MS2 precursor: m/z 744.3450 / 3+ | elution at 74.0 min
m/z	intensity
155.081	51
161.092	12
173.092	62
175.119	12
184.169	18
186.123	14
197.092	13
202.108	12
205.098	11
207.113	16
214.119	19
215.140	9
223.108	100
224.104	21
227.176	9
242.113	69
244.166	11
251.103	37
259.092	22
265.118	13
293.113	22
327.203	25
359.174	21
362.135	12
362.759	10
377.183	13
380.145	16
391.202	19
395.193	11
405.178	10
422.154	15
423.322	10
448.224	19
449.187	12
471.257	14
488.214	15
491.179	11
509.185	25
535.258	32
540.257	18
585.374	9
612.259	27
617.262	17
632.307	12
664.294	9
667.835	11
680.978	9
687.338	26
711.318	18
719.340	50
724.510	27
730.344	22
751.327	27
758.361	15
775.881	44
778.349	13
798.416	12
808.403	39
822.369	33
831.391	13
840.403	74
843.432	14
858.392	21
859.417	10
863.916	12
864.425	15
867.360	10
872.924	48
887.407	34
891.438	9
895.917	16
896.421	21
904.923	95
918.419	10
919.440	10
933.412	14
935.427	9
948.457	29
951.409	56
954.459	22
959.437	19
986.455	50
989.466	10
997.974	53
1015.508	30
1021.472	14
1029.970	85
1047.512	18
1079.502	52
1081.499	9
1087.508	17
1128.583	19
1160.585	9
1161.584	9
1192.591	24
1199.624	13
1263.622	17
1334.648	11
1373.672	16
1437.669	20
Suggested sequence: ATSYEEICAAIKEASESGPM(ox)K
Reliability: 99%
PTMs: oxidation on M20; Mass error: -0.1 ppm; Share of listed intensity explained: 70%; Bonds covered: 17 of 20; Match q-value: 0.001; Source protein: Glyceraldehyde-3-phosphate dehydrogenase (GAP, D7FSU9); Position in protein: 294-314; Residues whose order the peaks leave open: A1-T2, P19-K21
Peaks accounted for: y3 (391.202), y4 (448.224), y5 (535.258), y6 (664.294), y7 (751.327), y8 (822.369), y9 (951.409), y10 (1079.502), y10(2+) (540.257), y11 (1192.591), y12 (1263.622), y13 (1334.648), y13(2+) (667.835), y14 (1437.669), y14(2+) (719.340), y15(2+) (775.881), y16(2+) (840.403), y17(2+) (904.923), y18(2+) (986.455), y19(2+) (1029.970), b2 (173.092), y3-CH4SO (327.203), y5-CH4SO (471.257), y9-CH4SO (887.407), y10-CH4SO (1015.508), y11-CH4SO (1128.583), y12-CH4SO (1199.624), y14-CH4SO (1373.672), y14-CH4SO(2+) (687.338), y16-CH4SO(2+) (808.403), y16-H2O(2+) (831.391), y17-CH4SO(2+) (872.924), y17-H2O(2+) (895.917), y18-CH4SO(2+) (954.459), y19-CH4SO(2+) (997.974), b2-H2O (155.081), b3-H2O (242.113), b4-H2O (405.178), SY-CO internal (223.108), SY internal (251.103), EE internal (259.092), YE-CO internal (265.118), YE internal (293.113), ICAA internal (359.174), SYE-H2O internal (362.135), SYE internal (380.145), YEE internal (422.154), SYEE internal (509.185), y17-H2O(2+)+i (896.421)

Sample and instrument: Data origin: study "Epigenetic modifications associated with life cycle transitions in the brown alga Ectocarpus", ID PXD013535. The sample under study is from Ectocarpus siliculosus. Experimental condition: strain: Ec32; material: histones from isolated nuclei; extract: acid-extracted histones, SDS-PAGE gel band, protease digest. Proteins were proteolysed with trypsin. The spectra come from Q Exactive HF-X, and fragmentation was by HCD.